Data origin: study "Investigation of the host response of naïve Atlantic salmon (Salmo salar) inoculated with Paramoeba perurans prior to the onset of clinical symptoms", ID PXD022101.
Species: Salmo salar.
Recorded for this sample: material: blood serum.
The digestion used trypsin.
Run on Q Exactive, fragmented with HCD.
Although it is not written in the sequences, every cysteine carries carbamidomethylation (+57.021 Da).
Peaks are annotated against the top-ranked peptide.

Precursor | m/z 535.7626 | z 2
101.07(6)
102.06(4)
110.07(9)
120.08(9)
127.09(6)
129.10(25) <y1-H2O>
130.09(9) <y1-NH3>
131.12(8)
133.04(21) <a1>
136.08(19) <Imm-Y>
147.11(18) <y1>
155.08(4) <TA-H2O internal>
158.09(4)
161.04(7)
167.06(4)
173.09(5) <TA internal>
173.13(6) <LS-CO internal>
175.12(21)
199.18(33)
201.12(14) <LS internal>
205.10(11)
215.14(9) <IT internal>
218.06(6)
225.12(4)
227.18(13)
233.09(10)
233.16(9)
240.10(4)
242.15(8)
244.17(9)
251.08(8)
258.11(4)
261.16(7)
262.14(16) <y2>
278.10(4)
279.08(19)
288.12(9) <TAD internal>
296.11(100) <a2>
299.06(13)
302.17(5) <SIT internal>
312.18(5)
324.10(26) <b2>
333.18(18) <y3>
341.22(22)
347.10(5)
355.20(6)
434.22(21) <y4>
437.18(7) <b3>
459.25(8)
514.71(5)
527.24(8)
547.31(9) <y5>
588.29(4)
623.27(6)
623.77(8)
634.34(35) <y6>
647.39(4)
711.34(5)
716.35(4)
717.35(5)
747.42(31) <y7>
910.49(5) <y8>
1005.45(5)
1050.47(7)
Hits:
  CYLSITADK 99%
Mods: only the fixed ones
Explained intensity: 54%
Bonds covered: 8 of 8
Source protein: Apolipoprotein B-100 (apoba, A0A1S3SQ44)
Protein's organism: Salmo salar
Neutral mass: 1069.511 Da
Order not shown by the fragments: none